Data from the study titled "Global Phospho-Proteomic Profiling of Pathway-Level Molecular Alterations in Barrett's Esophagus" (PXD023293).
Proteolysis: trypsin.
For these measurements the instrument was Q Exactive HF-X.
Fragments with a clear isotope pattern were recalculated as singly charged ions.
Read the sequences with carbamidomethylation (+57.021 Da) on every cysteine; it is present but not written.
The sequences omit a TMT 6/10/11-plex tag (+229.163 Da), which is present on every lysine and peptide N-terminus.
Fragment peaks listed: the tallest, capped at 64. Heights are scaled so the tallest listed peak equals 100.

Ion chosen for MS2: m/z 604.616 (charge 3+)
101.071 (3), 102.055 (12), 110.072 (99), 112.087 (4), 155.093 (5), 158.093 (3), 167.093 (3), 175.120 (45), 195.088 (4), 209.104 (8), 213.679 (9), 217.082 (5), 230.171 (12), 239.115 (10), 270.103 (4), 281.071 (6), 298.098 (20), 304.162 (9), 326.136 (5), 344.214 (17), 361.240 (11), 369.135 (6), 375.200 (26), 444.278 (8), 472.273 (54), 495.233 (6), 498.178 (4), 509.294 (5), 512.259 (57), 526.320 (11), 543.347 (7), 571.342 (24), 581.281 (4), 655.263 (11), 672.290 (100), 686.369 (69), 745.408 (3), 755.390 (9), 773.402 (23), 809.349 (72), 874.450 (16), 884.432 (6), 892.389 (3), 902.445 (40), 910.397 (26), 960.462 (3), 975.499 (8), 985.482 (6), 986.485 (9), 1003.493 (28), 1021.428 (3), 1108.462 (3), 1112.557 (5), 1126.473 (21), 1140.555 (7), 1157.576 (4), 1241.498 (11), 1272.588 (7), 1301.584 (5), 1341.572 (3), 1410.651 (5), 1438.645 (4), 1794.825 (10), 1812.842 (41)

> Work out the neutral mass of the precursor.
Taking the proton mass 1.00728 off the m/z and then multiplying by 3 gives 1810.826 Da.

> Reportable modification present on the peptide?
No.

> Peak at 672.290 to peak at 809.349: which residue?
Peak-to-peak difference 137.059; matches histidine (H), residue mass 137.059.

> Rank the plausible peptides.
NQVDSETHCHAER [high, 99%]

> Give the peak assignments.
175.120: y1; 304.162: y2; 375.200: y3; 512.259: y4; 672.290: y5; 809.349: y6; 910.397: y7; 1126.473: y9; 1241.498: y10; 344.214: b1; 472.273: b2; 571.342: b3; 686.369: b4; 773.402: b5; 902.445: b6; 1003.493: b7; 1140.555: b8; 158.093: y1-NH3; 495.233: y4-NH3; 655.263: y5-NH3; 892.389: y7-H2O; 1021.428: y8-H2O; 1108.462: y9-H2O; 755.390: b5-H2O; 884.432: b6-H2O; 985.482: b7-H2O; 444.278: a2; 543.347: a3; 745.408: a5; 874.450: a6; 975.499: a7; 1112.557: a8; 209.104: int. HA; 217.082: int. SE; 239.115: int. TH; 270.103: int. HC-CO; 298.098: int. HC; 369.135: int. CHA; 498.178: int. CHAE; 101.071: imm Q; 102.055: imm E; 110.072: imm H; 112.087: imm R-NH3; 230.171: whole tag

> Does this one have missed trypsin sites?
No, none.